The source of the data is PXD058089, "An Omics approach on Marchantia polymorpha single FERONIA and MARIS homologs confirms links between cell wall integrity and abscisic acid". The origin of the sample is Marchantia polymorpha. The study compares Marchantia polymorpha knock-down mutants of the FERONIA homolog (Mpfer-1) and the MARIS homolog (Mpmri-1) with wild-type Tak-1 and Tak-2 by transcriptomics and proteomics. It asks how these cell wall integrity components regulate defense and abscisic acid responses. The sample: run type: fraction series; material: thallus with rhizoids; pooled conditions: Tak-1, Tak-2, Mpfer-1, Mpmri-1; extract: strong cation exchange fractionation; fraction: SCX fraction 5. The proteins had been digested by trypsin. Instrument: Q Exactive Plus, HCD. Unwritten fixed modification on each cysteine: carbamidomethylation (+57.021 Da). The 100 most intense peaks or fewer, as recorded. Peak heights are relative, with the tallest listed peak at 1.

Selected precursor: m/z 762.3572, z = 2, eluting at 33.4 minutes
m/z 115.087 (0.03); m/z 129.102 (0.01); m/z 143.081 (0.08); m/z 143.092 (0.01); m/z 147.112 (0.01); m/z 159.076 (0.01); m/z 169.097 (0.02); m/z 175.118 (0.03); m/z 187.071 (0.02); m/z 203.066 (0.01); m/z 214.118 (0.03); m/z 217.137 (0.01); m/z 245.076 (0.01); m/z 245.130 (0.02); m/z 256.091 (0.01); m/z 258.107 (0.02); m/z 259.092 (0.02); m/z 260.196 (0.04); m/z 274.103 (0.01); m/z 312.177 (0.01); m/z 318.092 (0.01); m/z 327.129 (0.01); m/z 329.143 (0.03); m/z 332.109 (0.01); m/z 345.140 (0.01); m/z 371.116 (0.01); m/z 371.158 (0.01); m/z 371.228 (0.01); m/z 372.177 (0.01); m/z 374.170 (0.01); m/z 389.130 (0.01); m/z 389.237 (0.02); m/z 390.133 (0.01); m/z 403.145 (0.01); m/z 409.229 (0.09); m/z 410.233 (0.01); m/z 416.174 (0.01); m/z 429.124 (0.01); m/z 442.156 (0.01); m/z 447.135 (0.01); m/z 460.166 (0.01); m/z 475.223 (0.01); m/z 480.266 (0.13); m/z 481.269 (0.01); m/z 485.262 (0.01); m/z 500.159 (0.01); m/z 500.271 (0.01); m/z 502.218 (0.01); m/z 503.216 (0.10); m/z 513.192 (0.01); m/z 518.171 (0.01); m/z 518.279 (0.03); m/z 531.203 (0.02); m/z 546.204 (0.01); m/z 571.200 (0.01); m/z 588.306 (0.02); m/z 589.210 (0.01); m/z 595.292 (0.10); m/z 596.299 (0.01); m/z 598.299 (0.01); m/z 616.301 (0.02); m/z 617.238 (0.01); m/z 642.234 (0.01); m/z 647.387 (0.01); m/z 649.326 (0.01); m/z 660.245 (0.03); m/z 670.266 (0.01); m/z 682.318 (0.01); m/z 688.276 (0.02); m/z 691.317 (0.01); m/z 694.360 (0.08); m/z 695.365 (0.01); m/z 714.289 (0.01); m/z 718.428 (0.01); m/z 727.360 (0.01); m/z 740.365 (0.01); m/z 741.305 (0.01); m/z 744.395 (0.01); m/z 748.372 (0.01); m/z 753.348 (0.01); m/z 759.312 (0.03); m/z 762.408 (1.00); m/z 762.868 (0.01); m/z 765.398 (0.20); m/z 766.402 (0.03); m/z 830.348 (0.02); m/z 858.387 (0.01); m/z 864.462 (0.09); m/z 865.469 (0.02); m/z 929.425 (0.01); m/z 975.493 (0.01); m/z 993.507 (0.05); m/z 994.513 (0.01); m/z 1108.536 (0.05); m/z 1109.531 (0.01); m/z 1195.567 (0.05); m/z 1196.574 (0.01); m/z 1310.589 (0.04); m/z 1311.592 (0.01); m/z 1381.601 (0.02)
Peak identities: 175.118 [y1 +R], 312.177 [y2 +H], 409.229 [y3 +P], 480.266 [y4 +A], 595.292 [y5 +D], 694.360 [y6 +V], 765.398 [y7 +A], 864.462 [y8 +V], 993.507 [y9 +E], 1108.536 [y10 +D], 1195.567 [y11 +S], 1310.589 [y12 +D], 691.317 [y13²⁺ +A], 143.081 [b2 +AA], 214.118 [b3 +A], 329.143 [b4 +D], 416.174 [b5 +S], 531.203 [b6 +D], 660.245 [b7 +E], 759.312 [b8 +V], 830.348 [b9 +A], 929.425 [b10 +V], 748.372 [y7-NH3], 975.493 [y9-H2O], 682.318 [y13-H2O²⁺], 513.192 [b6-H2O], 642.234 [b7-H2O], 741.305 [b8-H2O], 115.087 [a2], 753.348 [precursor-H2O²⁺], 159.076 [internal AD-CO], 169.097 [internal AP], 187.071 [internal AD], 203.066 [internal DS], 245.076 [internal DE], 256.091 [internal ADS-H2O], 258.107 [internal AAD], 274.103 [internal ADS], 318.092 [internal DSD], 332.109 [internal SDE], 345.140 [internal AADS], 389.130 [internal ADSD], 447.135 [internal DSDE], 390.133 [internal ADSD iso1], 410.233 [y3 iso1], 481.269 [y4 iso1], 596.299 [y5 iso1], 695.365 [y6 iso1], 766.402 [y7 iso1], 865.469 [y8 iso1], 994.513 [y9 iso1], 1109.531 [y10 iso1], 1196.574 [y11 iso1], 1311.592 [y12 iso1]
Potential peptides:
  AAADSDEVAVDAPHR, 0.99
Modifications: none
Chemical formula: C62H98N20O25
Monoisotopic mass: 1522.7012 Da
Mass error: -0.9 ppm
Matched intensity: 49%
Cleavages seen: 13 of 14
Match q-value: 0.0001
Protein match: ABC transporter domain-containing protein (AXG93_4343s1270, A0A176VU79)
Residues: 468-482
Taxon: Marchantia polymorpha